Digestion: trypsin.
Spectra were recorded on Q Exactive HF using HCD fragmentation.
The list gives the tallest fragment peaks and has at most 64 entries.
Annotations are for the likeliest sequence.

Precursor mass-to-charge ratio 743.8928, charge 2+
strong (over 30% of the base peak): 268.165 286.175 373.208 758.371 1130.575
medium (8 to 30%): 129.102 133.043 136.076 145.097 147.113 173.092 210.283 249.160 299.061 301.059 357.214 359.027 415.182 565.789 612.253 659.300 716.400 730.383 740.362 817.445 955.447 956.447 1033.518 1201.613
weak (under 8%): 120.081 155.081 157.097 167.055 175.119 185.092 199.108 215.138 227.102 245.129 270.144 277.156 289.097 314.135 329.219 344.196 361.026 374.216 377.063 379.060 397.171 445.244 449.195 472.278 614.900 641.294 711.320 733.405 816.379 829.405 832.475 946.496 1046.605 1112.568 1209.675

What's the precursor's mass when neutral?
1485.771 Da; that is (m/z − 1.00728) times 2.

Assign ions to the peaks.
147.113 [y1], 373.208 [y3], 472.278 [y4], 716.400 [y6], 817.445 [y7], 946.496 [y8], 1033.518 [y9], 1130.575 [y10], 565.789 [y10 2+], 1201.613 [y11], 173.092 [b2], 286.175 [b3], 357.214 [b4], 129.102 [y1-H2O], 1112.568 [y10-H2O], 155.081 [b2-H2O], 268.165 [b3-H2O], 145.097 [a2], 329.219 [a4], 157.097 [int. PS-CO], 185.092 [int. PS], 199.108 [int. TP], 215.138 [int. TL], 227.102 [int. PQ(deam)], 245.129 [int. PF], 314.135 [int. PSE], 344.196 [int. PFV], 415.182 [int. PSET], 445.244 [int. TPFV], 659.300 [int. PSETPF], 120.081 [imm(F)]

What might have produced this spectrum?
{"ATLAPSETPFVPQ(deam)K": "98%"}